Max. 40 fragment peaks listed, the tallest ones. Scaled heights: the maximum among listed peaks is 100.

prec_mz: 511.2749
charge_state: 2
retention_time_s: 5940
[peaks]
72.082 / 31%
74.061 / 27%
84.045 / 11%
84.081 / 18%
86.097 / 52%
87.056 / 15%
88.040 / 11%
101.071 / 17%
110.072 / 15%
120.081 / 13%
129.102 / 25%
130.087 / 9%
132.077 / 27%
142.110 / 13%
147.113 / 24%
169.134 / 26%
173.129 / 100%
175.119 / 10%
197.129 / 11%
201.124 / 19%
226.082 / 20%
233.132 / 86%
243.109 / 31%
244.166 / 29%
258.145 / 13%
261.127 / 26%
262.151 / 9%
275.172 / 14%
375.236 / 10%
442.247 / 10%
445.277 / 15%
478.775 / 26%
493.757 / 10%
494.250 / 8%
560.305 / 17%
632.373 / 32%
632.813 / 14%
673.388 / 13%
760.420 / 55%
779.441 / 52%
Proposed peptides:
1. NQFGSIISR, very high, 99%
Mods: none; Formula: C44H72N14O14; Calculated mass: 1020.5352 Da; Error: +0.0 ppm; Explained intensity: 30%; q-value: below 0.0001; Residues the ladder does not order: N1-Q2, G4-I6
Ions assigned: 175.119 -> y1 | 262.151 -> y2 | 375.236 -> y3 | 632.373 -> y6 | 779.441 -> y7 | 243.109 -> b2 | 226.082 -> b2-NH3 | 87.056 -> a1 | 258.145 -> internal GSI | 84.045 -> imm. Q-NH3 | 86.097 -> imm. L/I | 101.071 -> imm. Q | 120.081 -> imm. F

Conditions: Biological source: Drosophila melanogaster. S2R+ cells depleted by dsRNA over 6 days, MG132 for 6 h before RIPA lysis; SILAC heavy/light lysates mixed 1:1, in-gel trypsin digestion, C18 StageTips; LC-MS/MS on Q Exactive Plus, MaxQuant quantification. Sample details: strain: S2R+; material: cells; genotype: control knockdown (lacZ dsRNA). Protease used: trypsin. Instrument: Q Exactive Plus; fragmentation: HCD.